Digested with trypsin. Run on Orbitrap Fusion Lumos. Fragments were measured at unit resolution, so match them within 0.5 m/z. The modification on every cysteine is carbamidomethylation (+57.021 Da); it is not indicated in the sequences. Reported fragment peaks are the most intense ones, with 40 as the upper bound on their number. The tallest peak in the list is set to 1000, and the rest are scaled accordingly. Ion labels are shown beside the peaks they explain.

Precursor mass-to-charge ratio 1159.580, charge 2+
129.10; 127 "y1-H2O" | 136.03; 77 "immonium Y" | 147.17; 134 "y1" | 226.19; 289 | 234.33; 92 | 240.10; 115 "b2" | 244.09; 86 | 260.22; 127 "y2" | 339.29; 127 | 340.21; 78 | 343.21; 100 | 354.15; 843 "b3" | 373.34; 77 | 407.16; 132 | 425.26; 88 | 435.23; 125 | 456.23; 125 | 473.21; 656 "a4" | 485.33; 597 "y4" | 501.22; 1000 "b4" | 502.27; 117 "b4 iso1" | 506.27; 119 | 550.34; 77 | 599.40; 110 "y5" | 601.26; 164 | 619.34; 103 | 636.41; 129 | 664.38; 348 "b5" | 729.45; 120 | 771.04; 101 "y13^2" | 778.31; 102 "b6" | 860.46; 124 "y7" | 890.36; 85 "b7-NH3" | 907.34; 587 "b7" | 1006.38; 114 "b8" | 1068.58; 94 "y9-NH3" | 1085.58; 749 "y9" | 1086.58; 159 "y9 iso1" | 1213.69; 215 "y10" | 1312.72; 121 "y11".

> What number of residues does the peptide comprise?
19 residues long.

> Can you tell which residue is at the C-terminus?
Lysine (K)

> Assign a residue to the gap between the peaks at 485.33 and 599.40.
gap=114.07; residue=asparagine (N); residue mass=114.04

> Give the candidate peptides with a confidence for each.
[-17.0265]-QQNFYNEVVKPQFNNPQIK
Confidence in the match: 99%